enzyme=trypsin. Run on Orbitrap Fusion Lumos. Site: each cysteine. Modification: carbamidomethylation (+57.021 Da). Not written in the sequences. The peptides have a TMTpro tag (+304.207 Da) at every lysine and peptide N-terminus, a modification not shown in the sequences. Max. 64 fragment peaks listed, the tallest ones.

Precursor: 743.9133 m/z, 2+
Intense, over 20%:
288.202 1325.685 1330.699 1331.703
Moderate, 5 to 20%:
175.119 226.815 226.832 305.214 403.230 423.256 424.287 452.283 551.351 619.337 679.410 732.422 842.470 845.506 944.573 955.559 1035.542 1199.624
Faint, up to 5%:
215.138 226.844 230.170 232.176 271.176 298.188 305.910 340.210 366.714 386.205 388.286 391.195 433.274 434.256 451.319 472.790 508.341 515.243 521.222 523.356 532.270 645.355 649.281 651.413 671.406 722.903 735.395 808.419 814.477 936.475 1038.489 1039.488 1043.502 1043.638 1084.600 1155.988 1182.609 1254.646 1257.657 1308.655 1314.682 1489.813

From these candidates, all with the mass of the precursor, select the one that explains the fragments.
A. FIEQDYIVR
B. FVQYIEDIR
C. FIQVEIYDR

FVQYIEDIR (B).

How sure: firm, 99%
Assigned peaks:
- y1, 175.119
- y2, 288.202
- y3, 403.230
- y4, 532.270
- y5, 645.355
- y6, 808.419
- y7, 936.475
- y8, 1035.542
- b1, 452.283
- b2, 551.351
- b3, 679.410
- b4, 842.470
- b5, 955.559
- b6, 1084.600
- b7, 1199.624
- y2-NH3, 271.176
- y3-NH3, 386.205
- y4-NH3, 515.243
- b7-NH3, 1182.609
- a1, 424.287
- a2, 523.356
- a3, 651.413
- a4, 814.477
- p-NH3^2, 735.395
- internal VQY, 391.195
- internal YIED, 521.222
- tag ion, 305.214